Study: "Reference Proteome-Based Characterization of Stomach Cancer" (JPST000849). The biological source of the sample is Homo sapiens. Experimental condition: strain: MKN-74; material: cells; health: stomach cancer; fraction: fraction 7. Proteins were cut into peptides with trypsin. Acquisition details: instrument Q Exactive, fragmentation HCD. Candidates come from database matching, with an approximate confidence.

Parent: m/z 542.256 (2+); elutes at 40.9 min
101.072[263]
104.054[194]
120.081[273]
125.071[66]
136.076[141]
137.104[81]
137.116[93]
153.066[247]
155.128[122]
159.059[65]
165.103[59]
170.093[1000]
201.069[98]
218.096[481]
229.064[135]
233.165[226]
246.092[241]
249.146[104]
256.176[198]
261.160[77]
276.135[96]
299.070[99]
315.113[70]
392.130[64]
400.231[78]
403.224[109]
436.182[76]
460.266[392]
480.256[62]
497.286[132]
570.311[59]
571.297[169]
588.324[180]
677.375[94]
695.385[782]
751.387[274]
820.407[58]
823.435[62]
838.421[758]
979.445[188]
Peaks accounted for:
155.128 → y_1
256.176 → y_2
460.266 → y_4
588.324 → y_5
751.387 → y_6
838.421 → y_7
246.092 → b_2
137.116 → y_1-H2O
570.311 → y_5-H2O
571.297 → y_5-NH3
820.407 → y_7-H2O
229.064 → b_2-NH3
315.113 → b_3-H2O
218.096 → a_2
436.182 → int(SYQG)
101.072 → immonium Q
104.054 → immonium M
120.081 → immonium F
136.076 → immonium Y
Best candidate: NMSYQGFTK[Label:13C(6)15N(2)] (0.99)
PTMs: a heavy SILAC label on K9
Calculated monoisotopic mass: 1082.4946 Da
Matched intensity: 52%
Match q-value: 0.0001
Protein: Leucine--tRNA ligase, cytoplasmic (LARS1, Q9P2J5)
Residues: 333-341
Organism: Homo sapiens
Measured neutral mass: 1082.497 Da